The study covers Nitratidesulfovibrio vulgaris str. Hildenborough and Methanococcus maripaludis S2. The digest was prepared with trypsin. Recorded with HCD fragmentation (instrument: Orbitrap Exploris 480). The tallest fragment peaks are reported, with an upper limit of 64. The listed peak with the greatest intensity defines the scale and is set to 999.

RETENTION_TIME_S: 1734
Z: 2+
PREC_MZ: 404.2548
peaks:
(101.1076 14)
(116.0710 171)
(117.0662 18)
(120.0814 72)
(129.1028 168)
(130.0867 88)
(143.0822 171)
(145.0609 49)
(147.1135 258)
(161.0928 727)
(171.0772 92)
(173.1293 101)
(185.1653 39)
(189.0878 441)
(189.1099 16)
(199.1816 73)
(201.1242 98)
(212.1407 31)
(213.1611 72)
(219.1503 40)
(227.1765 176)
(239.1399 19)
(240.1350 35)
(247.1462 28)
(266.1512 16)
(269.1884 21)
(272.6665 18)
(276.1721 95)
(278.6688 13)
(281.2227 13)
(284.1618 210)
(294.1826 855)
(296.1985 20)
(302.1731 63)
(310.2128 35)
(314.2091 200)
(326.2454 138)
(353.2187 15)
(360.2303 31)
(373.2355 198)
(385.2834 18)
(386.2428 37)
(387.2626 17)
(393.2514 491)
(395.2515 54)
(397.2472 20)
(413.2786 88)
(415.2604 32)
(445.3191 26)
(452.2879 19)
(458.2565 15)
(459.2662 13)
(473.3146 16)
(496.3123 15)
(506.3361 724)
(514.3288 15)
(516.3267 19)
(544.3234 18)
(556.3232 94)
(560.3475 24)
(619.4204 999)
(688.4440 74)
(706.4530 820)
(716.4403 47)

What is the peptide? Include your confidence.
TSLLVFK, high

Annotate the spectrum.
{"147.1135": "y1", "294.1826": "y2", "393.2514": "y3", "506.3361": "y4", "619.4204": "y5", "310.2128": "y5++", "706.4530": "y6", "189.0878": "b2", "302.1731": "b3", "415.2604": "b4", "514.3288": "b5", "129.1028": "y1-H2O", "130.0867": "y1-NH3", "276.1721": "y2-H2O", "688.4440": "y6-H2O", "171.0772": "b2-H2O", "284.1618": "b3-H2O", "397.2472": "b4-H2O", "496.3123": "b5-H2O", "161.0928": "a2", "387.2626": "a4", "395.2515": "p-H2O++", "173.1293": "internal-SL-CO", "185.1653": "internal-LV-CO", "199.1816": "internal-LL-CO", "201.1242": "internal-SL", "213.1611": "internal-LV", "219.1503": "internal-VF-CO", "227.1765": "internal-LL", "247.1462": "internal-VF", "296.1985": "internal-SLL-H2O", "314.2091": "internal-SLL", "326.2454": "internal-LLV", "360.2303": "internal-LVF", "413.2786": "internal-SLLV", "473.3146": "internal-LLVF", "101.1076": "imm. K", "120.0814": "imm. F"}

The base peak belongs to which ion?
Identity of m/z 619.4204: y5 - the last 5 residues (LLVFK), charge 1+.

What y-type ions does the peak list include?
y1, y2, y3, y4, y5 and y6.